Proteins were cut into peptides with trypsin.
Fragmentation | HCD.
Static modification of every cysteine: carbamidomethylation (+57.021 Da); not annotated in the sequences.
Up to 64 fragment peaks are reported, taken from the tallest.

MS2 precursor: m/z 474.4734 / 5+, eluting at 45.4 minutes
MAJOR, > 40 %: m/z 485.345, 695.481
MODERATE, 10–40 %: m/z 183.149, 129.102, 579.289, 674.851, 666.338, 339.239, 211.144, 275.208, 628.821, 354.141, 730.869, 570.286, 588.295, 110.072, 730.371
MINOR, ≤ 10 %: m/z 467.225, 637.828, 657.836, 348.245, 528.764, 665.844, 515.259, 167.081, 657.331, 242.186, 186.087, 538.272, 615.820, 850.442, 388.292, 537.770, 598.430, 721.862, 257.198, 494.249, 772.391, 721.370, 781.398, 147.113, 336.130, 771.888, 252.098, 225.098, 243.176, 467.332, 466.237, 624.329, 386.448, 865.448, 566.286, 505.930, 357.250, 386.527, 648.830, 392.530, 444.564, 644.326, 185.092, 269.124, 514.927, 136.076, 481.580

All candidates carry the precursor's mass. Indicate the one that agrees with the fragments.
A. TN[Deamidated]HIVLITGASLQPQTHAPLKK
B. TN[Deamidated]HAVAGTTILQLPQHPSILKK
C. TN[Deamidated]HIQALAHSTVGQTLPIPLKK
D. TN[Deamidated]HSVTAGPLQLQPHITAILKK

Candidate C: TN[Deamidated]HIQALAHSTVGQTLPIPLKK. Per candidate, the matched b and y ions number 8 for A, 4 for B, 18 for C and 5 for D.

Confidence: near certain
Peak assignments: 110.07: Imm-H | 129.10: y1-H2O | 147.11: y1 | 183.15: internal LP-CO | 186.09: internal GQ | 211.14: internal LP | 225.10: internal HS | 242.19: internal LK | 243.18: y4 2+ | 257.20: y2-H2O | 275.21: y2 | 336.13: b3-H2O | 339.24: internal PLK | 348.25: y6 2+ | 354.14: b3 | 388.29: y3 | 392.53: b11 3+ | 444.56: b13 3+ | 467.23: b4 | 467.33: y4-H2O | 485.35: y4 | 528.76: b10-H2O 2+ | 537.77: b10 2+ | 538.27: b10 2+ M+1 | 579.29: b11-H2O 2+ | 588.30: b11 2+ | 598.43: y5 | 628.82: b12-H2O 2+ | 637.83: b12 2+ | 657.33: b13-H2O 2+ | 657.84: b13-H2O 2+ M+1 | 666.34: b13 2+ | 695.48: y6 | 721.37: b14-H2O 2+ | 721.86: b14-NH3 2+ | 730.37: b14 2+ | 730.87: b14 2+ M+1 | 771.89: b15-H2O 2+ | 772.39: b15-H2O 2+ M+1 | 850.44: b8